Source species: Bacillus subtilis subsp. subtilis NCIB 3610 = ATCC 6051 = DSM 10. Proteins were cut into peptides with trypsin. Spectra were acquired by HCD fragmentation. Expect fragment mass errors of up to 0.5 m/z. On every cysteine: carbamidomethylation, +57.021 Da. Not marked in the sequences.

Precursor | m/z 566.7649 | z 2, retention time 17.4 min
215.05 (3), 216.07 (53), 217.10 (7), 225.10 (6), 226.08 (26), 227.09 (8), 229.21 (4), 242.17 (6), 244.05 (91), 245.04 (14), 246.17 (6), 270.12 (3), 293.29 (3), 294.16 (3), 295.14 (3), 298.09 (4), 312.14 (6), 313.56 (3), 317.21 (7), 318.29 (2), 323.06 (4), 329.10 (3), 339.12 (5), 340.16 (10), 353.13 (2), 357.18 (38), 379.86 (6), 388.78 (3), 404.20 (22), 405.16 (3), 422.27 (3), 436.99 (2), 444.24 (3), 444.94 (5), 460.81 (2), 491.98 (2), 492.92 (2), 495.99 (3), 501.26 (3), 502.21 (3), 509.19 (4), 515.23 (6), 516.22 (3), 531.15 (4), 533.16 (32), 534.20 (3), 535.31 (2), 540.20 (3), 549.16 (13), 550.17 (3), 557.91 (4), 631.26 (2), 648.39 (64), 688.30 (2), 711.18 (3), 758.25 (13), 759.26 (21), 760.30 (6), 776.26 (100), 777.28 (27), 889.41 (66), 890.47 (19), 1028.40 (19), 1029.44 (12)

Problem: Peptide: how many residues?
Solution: It has 10 residues.

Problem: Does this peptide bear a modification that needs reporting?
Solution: No, none to report.

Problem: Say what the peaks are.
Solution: 246.17 -> y2, 317.21 -> y3, 404.20 -> y4, 533.16 -> y5, 648.39 -> y6, 776.26 -> y7, 889.41 -> y8, 244.05 -> b2, 357.18 -> b3, 515.23 -> y5-H2O, 631.26 -> y6-NH3, 758.25 -> y7-H2O, 759.26 -> y7-NH3, 226.08 -> b2-H2O, 339.12 -> b3-H2O, 340.16 -> b3-NH3, 711.18 -> b6-H2O, 216.07 -> a2, 329.10 -> a3, 405.16 -> y4 M+1, 534.20 -> y5 M+1, 760.30 -> y7-NH3 M+1, 777.28 -> y7 M+1, 890.47 -> y8 M+1

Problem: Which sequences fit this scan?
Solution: NEIQDESAAR
Assignment confidence: 0.99
Other candidates: nothing close